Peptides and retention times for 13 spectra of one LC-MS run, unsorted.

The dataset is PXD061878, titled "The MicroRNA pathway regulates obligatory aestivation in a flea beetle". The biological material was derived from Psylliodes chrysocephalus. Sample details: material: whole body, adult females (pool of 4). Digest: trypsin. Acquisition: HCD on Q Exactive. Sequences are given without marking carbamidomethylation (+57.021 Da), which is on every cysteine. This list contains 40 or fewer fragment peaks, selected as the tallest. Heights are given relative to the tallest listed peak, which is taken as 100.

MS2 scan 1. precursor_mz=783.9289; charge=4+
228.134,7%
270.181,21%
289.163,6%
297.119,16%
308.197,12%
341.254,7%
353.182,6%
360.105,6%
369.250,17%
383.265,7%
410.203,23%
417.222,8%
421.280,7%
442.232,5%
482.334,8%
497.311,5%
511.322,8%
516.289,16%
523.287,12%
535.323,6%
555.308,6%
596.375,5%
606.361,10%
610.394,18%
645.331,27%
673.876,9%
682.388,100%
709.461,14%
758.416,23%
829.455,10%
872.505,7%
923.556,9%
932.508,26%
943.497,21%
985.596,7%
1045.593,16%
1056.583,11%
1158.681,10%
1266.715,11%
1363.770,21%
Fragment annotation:
mz,ion
228.13,VQ internal
270.18,b3
289.16,y2
308.20,LPP internal
341.25,a4
360.11,DDE internal
369.25,b4
383.27,VAVI internal
417.22,y3
421.28,LPPI internal
442.23,VDVQ internal
482.33,b5
516.29,y4
535.32,PPILN internal
606.36,PPILNA internal
610.39,b7
645.33,y5
673.88,y12-NH3^2+
682.39,y12^2+
709.46,b8
758.42,y6
829.46,y7
923.56,b10
943.50,y8
1056.58,y9
1266.72,y11
1363.77,y12
Rank 1: VVAVIGAVVDVQFDDELPPILNALEVQNR (secure)
Eluted at 93.7 min

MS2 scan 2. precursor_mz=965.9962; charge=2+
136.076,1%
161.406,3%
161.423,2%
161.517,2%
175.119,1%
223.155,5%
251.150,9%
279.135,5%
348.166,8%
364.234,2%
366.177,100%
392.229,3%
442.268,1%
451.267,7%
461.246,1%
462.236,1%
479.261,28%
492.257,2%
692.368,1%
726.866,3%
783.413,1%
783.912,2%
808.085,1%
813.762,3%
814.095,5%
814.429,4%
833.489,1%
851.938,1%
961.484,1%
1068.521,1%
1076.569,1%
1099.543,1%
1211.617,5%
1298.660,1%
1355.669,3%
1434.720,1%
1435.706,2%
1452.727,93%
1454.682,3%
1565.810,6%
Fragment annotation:
mz,ion
136.08,immonium Y
175.12,y1
223.16,IH-CO internal
251.15,IH internal
348.17,b3-H2O
364.23,IHI internal
366.18,b3
451.27,a4
461.25,b4-H2O
479.26,b4
492.26,y4
692.37,y6
726.87,y13^2+
783.41,y14^2+
783.91,y14^2+ M+1
851.94,y15^2+
1211.62,y10
1298.66,y11
1355.67,y12
1434.72,y13-H2O
1435.71,y13-NH3
1452.73,y13
1565.81,y14
Rank 1: DIHIPGSPFQFTVGPYR (secure)
Eluted at 70.2 min

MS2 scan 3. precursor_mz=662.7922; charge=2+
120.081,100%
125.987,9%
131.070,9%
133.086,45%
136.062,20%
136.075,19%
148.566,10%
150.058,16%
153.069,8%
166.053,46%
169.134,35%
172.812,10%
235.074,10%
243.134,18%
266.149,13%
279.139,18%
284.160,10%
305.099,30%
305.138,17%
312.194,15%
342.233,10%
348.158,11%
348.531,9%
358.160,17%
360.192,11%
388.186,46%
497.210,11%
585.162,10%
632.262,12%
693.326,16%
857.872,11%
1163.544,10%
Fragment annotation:
mz,ion
136.08,immonium Y
166.05,y1
266.15,PVS-H2O internal
279.14,y2
284.16,PVS internal
358.16,LED internal
360.19,a3
388.19,b3
497.21,y4
632.26,b5
693.33,y6
Rank 1: [Gln->pyro-Glu]-QYLEDPVSMIM[Oxidation] (probable)
Eluted at 98.4 min

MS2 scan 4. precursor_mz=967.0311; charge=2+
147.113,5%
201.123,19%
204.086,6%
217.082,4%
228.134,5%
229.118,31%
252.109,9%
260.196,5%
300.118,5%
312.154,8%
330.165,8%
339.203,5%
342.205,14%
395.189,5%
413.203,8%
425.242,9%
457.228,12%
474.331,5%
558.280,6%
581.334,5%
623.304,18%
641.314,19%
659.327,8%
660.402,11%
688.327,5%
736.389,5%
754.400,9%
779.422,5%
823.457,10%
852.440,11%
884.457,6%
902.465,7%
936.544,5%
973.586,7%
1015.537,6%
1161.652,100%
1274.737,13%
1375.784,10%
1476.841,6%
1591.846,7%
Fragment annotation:
mz,ion
147.11,y1
201.12,a2
217.08,DT internal
229.12,b2
260.20,y2
312.15,LDT-H2O internal
330.17,LDT internal
339.20,LPQ internal
342.21,b3
457.23,b4
474.33,y4
558.28,b5
581.33,y10^2+
641.31,b6-H2O
659.33,b6
660.40,y6
688.33,PQLYGE internal
754.40,b7-H2O
823.46,y7
936.54,y8
1161.65,y10
1274.74,y11
1375.78,y12
1476.84,y13
1591.85,y14
Rank 1: DLLDTTLPQLYGETIIK (secure)
Eluted at 83.2 min

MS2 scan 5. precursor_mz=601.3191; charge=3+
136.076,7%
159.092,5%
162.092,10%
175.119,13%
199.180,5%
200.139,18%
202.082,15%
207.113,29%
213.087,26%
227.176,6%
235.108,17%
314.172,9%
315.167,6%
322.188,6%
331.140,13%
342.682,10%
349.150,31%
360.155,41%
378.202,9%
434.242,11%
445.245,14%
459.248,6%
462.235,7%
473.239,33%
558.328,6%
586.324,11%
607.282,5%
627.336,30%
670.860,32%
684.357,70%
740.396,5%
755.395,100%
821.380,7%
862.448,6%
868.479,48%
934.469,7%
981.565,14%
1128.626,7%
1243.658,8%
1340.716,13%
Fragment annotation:
mz,ion
175.12,y1
199.18,LI-CO internal
202.08,SN internal
207.11,a2
213.09,PD internal
227.18,LI internal
235.11,b2
314.17,y5^2+
315.17,SNL internal
322.19,y2
331.14,b3-H2O
342.68,y6^2+
349.15,b3
360.16,PDF internal
378.20,y7^2+
434.24,a4
459.25,y3
462.24,b4
473.24,LPDF internal
586.32,PDFLI internal
627.34,y5
670.86,y12^2+
684.36,y6
755.40,y7
821.38,b7
868.48,y8
934.47,b8
981.57,y9
1128.63,y10
1243.66,y11
1340.72,y12
Rank 1: FSNLPDFLIAGPAHFR (secure)
Eluted at 66.2 min

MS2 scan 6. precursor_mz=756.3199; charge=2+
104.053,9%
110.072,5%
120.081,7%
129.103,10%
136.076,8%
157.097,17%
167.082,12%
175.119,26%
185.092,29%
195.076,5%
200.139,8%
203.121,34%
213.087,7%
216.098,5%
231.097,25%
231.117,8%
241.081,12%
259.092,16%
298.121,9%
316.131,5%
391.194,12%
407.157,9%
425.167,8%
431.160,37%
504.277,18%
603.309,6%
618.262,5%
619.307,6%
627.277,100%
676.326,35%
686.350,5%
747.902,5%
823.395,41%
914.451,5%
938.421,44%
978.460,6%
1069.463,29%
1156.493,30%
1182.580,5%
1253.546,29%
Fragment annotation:
mz,ion
104.05,immonium M
120.08,immonium F
157.10,PS-CO internal
167.08,PS-H2O internal
175.12,y1
185.09,PS internal
231.10,a2
241.08,b2-H2O
259.09,b2
298.12,PSM-H2O internal
316.13,PSM internal
391.19,y3
425.17,b4-H2O
431.16,PSMD internal
504.28,y4
619.31,y5
627.28,y11^2+
676.33,y6
823.40,y7
938.42,y8
1069.46,y9
1156.49,y10
1253.55,y11
Rank 1: EEPSMDFGDITDR (secure)
Eluted at 48.7 min

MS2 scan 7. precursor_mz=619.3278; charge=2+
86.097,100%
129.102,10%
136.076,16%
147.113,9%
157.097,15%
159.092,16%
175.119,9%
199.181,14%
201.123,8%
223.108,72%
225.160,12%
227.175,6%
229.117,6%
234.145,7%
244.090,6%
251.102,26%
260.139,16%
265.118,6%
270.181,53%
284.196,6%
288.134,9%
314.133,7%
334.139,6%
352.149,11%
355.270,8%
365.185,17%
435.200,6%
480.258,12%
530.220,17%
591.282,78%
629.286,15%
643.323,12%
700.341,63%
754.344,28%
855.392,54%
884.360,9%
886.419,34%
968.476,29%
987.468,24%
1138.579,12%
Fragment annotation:
mz,ion
86.10,immonium L/I
129.10,a2
136.08,immonium Y
147.11,y1
157.10,b2
199.18,LL-CO internal
227.18,LL internal
265.12,TY internal
270.18,b3
284.20,GLL internal
314.13,PES internal
365.19,y3
591.28,y5
754.34,y6
855.39,y7
968.48,y8
1138.58,y10
Rank 1: VGLLTYPESMK (secure)
Eluted at 44.2 min

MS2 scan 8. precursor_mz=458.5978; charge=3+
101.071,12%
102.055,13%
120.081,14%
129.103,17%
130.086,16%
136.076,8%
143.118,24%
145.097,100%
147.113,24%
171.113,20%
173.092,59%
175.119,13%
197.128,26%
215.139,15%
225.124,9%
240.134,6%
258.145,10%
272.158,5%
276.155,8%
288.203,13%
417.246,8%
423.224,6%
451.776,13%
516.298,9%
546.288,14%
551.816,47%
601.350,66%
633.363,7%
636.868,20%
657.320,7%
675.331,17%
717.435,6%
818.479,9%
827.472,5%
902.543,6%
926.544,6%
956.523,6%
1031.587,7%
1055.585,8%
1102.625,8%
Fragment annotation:
mz,ion
102.06,immonium E
120.08,immonium F
129.10,y1-H2O
130.09,y1-NH3
143.12,AV-CO internal
145.10,a2
147.11,y1
171.11,AV internal
173.09,b2
258.15,y2-H2O
272.16,b3
276.16,y2
423.22,y3
451.78,y7^2+
516.30,y8^2+
551.82,y9^2+
601.35,y10^2+
633.36,y5
636.87,y11^2+
902.54,y7
1031.59,y8
1102.63,y9
Rank 1: TAVAELRPLFEK (secure)
Eluted at 38.1 min

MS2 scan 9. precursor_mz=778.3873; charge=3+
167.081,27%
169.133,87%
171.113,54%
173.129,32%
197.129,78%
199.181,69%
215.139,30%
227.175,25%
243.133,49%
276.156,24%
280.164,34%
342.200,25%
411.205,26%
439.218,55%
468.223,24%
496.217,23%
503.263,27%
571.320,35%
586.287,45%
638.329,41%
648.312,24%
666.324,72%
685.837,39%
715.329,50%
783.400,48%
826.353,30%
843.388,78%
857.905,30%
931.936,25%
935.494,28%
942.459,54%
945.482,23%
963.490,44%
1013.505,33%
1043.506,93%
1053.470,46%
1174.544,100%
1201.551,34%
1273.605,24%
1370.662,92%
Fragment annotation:
mz,ion
169.13,PV-CO internal
171.11,b2
197.13,PV internal
276.16,y2
439.22,y3
503.26,b6
586.29,y4
638.33,a7
648.31,b7-H2O
666.32,b7
685.84,y11^2+
715.33,y5
843.39,y6
935.49,a10
942.46,y7
945.48,b10-H2O
963.49,b10
1043.51,y8
1174.54,y9
1273.61,y10
1370.66,y11
Rank 1: AVFGAGYPSLPVMTVQEFYEK (secure)
Eluted at 78.7 min

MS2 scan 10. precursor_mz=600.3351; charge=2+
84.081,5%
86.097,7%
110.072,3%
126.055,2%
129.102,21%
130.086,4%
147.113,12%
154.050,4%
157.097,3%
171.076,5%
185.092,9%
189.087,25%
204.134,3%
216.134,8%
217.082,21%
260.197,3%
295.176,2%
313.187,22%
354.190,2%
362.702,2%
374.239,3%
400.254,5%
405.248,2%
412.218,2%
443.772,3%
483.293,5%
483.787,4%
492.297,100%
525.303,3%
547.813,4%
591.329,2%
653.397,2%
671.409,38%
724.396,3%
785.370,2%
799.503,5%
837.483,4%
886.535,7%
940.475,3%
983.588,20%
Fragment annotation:
mz,ion
84.08,immonium K-NH3
86.10,immonium L/I
129.10,y1-H2O
130.09,y1-NH3
147.11,y1
157.10,PS-CO internal
185.09,PS internal
189.09,a2
216.13,SK internal
217.08,b2
260.20,y2
295.18,PSK-H2O internal
313.19,PSK internal
374.24,y3
400.25,y7^2+
412.22,PSIN internal
443.77,y8^2+
483.29,y9-H2O^2+
483.79,y9-NH3^2+
492.30,y9^2+
525.30,PSINI internal
547.81,y10-H2O^2+
591.33,p-H2O^2+
653.40,y6-H2O
671.41,y6
799.50,y7
886.54,y8
940.48,b9
983.59,y9
Rank 1: SEPSKPSINIK (secure)
Eluted at 18.1 min

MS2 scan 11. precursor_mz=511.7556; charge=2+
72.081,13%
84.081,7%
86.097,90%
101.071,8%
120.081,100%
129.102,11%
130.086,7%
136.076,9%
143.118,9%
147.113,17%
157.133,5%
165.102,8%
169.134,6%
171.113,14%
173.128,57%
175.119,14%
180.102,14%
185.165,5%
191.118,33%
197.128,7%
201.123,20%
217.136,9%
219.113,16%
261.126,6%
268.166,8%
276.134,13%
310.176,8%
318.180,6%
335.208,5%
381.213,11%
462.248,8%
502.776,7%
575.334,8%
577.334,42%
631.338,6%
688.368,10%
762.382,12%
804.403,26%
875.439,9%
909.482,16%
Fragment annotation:
mz,ion
72.08,immonium V
86.10,immonium L/I
120.08,immonium F
143.12,LG-CO internal
171.11,LG internal
175.12,y1
191.12,a2
219.11,b2
276.13,b3
462.25,y4
575.33,y5
804.40,y8
875.44,y9
Rank 1: FAGGDLGVMR (probable)
Eluted at 34.4 min

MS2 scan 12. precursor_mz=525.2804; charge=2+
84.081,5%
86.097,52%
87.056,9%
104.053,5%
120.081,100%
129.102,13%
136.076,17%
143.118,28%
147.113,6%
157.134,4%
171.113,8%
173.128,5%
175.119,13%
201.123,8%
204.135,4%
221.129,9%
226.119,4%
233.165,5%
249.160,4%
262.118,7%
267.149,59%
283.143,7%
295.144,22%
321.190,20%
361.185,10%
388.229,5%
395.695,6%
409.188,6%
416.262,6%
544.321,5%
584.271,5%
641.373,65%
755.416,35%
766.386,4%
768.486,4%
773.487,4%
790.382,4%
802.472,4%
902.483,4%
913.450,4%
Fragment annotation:
mz,ion
86.10,immonium L/I
87.06,immonium N
120.08,immonium F
175.12,y1
226.12,PQ internal
262.12,FN internal
267.15,a2
295.14,b2
321.19,y5^2+
409.19,b3
416.26,y3
544.32,y4
641.37,y5
755.42,y6
902.48,y7
Rank 1: FFNPQQLR (secure)
Eluted at 51.5 min

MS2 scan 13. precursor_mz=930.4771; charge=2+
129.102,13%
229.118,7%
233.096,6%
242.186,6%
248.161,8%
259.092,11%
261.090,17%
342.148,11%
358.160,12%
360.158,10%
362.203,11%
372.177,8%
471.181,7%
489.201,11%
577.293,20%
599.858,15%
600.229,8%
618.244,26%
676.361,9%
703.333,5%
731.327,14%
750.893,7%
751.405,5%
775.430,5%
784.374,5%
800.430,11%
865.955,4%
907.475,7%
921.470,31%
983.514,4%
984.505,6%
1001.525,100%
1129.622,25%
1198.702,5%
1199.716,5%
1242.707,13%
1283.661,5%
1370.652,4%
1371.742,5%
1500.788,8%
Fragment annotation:
mz,ion
129.10,y1-H2O
229.12,VE internal
233.10,a2
242.19,LK internal
248.16,y2
259.09,EE internal
261.09,b2
342.15,b3-H2O
358.16,VEE internal
360.16,b3
362.20,y3
372.18,EEL internal
489.20,b4
577.29,y5
600.23,b5-H2O
618.24,b5
676.36,y6
703.33,a6
731.33,b6
750.89,y13^2+
775.43,y7
800.43,y14^2+
865.96,y15^2+
921.47,p-H2O^2+
983.51,y9-H2O
984.51,y9-NH3
1001.53,y9
1129.62,y10
1242.71,y11
1283.66,b11
1371.74,y12
1500.79,y13
Rank 1: EMVEELKPEVVSQNTK (secure)
Eluted at 30.8 min